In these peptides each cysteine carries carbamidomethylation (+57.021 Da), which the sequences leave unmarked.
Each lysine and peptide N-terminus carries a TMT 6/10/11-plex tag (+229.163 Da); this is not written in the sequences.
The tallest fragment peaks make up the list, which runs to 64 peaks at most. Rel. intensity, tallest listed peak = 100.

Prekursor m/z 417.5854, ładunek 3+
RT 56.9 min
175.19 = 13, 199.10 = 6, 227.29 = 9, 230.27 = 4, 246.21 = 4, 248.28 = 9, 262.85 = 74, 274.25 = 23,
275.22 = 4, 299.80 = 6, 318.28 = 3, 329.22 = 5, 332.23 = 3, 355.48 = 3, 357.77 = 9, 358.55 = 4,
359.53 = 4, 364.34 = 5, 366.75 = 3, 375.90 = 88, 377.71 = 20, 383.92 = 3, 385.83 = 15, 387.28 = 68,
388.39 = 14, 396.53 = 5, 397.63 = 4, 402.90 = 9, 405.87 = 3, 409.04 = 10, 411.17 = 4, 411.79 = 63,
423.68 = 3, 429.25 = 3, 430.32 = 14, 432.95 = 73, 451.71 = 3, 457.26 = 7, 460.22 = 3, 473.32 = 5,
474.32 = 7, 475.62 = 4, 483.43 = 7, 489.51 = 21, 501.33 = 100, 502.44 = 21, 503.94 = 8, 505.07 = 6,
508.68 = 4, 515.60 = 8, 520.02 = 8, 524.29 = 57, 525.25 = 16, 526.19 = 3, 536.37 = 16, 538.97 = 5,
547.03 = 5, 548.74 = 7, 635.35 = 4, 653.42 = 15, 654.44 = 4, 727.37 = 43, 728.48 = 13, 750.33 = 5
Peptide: VTAPEHLVR - 99%
Matched intensity: 67% | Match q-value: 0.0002 | Taxon: Paratrimastix pyriformis
Peak annotations: 175.19 y1+, 262.85 y4++, 274.25 y2+, 329.22 b1+, 375.90 y6++, 387.28 y3+, 388.39 y3+ 13C, 430.32 b2+, 432.95 b6++, 473.32 a3+, 489.51 b7++, 501.33 b3+, 502.44 b3+ 13C, 524.29 y4+, 525.25 y4+ 13C, 538.97 b8++, 653.42 y5+, 654.44 y5+ 13C, 727.37 b5+, 728.48 b5+ 13C

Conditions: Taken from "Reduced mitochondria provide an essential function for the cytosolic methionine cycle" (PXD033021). The sample comes from Paratrimastix pyriformis. Recorded for this sample: material: cells; tmt channels: differential centrifugation subcellular fractions (LOPIT). Enzyme: trypsin. Which instrument and fragmentation? Orbitrap Fusion and CID. Low-resolution MS/MS; allow 0.5 m/z on fragment masses.